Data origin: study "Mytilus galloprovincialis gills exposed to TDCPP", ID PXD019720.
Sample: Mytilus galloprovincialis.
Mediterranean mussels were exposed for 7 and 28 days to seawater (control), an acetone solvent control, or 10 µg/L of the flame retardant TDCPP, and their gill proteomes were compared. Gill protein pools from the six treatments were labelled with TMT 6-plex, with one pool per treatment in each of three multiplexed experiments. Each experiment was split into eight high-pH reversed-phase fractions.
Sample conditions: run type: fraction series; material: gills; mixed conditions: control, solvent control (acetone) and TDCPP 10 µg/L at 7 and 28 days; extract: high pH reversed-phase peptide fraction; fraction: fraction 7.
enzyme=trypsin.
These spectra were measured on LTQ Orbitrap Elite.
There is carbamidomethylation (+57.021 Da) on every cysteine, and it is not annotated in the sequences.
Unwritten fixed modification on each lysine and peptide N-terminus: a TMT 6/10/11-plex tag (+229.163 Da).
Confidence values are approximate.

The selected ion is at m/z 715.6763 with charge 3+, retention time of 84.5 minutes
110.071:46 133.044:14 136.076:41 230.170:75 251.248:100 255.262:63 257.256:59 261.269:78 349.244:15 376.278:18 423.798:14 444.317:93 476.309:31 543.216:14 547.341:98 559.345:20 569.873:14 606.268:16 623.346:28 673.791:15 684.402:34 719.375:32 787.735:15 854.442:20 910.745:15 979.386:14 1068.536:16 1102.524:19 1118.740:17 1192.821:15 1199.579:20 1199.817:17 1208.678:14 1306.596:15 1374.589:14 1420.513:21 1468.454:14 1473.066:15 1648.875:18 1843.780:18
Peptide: FVM(ox)CYPSEDSHGNK (prob. 0.99)
Mods: oxidation on M3; Calculated monoisotopic mass: 2144.0073 Da; Explained intensity: 41%; Bonds covered: 8 of 13; Protein match: Uncharacterized protein (MGAL_10B005637, A0A8B6FYG0); Location: 674-687; Species: Mytilus galloprovincialis; Observed mass: 2144.007 Da; Order taken from the database: F1-V2, C4-Y5, S7-D9, G12-N13
Fragment annotation: y1+ +K 376.278, y3+ +GN 547.341, y4+ +H 684.402, y8+ 1102.524, y9+ +P 1199.579, b2+ +FV 476.309, b3+ +M(ox) 623.346, b9+ 1374.589, b3-CH4SO+ 559.345, b4-CH4SO+ 719.375, a1+ 349.244, imm H 110.071, imm C(cam) 133.044, imm Y 136.076, cleaved tag 230.170